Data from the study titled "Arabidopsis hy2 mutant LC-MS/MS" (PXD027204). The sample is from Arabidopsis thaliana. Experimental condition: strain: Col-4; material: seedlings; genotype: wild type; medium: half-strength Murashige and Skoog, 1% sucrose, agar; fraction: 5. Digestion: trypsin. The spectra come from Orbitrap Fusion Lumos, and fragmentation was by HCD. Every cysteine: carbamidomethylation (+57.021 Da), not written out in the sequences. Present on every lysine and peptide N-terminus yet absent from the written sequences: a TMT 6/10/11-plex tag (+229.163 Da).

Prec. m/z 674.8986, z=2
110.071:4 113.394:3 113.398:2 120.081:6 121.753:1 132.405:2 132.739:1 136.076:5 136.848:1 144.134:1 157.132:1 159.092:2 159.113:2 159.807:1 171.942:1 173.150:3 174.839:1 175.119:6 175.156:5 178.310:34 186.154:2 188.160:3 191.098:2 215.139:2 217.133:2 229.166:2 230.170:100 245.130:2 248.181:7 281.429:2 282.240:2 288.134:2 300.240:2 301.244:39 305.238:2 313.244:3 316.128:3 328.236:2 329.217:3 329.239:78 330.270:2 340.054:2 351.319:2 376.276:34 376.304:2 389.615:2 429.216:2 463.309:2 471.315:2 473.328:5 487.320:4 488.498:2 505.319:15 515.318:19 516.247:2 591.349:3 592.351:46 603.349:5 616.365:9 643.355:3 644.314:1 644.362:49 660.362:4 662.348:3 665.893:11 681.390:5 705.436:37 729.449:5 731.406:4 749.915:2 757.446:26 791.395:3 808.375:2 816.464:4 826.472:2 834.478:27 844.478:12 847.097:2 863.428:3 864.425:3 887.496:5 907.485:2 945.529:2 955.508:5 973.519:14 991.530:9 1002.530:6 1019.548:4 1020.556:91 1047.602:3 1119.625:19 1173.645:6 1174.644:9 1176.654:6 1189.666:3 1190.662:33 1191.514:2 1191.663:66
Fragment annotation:
imm. W	159.092
whole tag	230.170
internal WE-CO	288.134
a1	301.244
internal WE	316.128
b1	329.239
y1	376.276
internal WEI	429.216
a2	487.320
y2	505.319
b2	515.318
internal WEIS	516.247
y3	592.351
a3	616.365
b3	644.362
prec-H2O++	665.893
y4	705.436
a4	729.449
b4	757.446
y5-H2O	816.464
b5-H2O	826.472
y5	834.478
b5	844.478
a6	945.529
b6-H2O	955.508
b6	973.519
y6	1020.556
Match: VWEISEK - very high, 99%
Molecular formula: C57[13C]8H103N11[15N]2O17
Theoretical neutral mass: 1347.7804 Da
Mass error: +1.7 ppm
Share of listed intensity explained: 64%
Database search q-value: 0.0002
Precursor neutral mass: 1347.783 Da
Residues the ladder does not order: none